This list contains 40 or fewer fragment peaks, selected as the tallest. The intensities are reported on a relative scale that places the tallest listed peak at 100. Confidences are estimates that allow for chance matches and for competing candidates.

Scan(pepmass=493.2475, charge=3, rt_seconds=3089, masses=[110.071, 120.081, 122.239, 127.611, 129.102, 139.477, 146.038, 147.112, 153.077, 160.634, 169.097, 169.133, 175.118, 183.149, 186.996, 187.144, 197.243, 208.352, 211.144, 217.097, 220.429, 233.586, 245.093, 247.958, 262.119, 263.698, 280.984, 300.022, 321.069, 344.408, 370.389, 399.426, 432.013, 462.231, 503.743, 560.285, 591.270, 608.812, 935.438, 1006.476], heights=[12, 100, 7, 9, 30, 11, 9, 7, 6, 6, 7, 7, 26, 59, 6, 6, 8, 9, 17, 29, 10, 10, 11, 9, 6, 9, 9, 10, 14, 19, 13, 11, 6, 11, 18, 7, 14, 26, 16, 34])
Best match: FNPIASEKEEGTR
Probability: 0.99
Molecular formula: C63H100N18O23 | Monoisotopic mass: 1476.7209 Da | Precursor error: -0.1 ppm | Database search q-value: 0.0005 | From protein: Small ribosomal subunit protein bS16 (rpsP, P0A7T5) | Position in protein: 39-51 | Neutral mass: 1476.721 Da | Residues the ladder does not order: F1-N2, S6-K8, E10-T12
Labelled peaks: 120.081 [F immonium], 183.149 [internal PI-CO], 1006.476 [y9], 608.812 [y11^2], 175.118 [y1], 503.743 [y9^2], 211.144 [internal PI], 935.438 [y8], 591.270 [y5], 462.231 [y4], 245.093 [b2-NH3], 560.285 [y10^2], 262.119 [b2]

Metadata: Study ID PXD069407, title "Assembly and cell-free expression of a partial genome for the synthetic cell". A multicistronic plasmid carrying several genes relevant to a synthetic cell, forming a partial minimal genome, was expressed in the recombinant PURE cell-free system. Experimental condition: material: cell-free expression reaction (PURE system); time: 16 h at 37 °C; extract: tryptic digest. The digest was prepared with trypsin. Instrument: Q Exactive.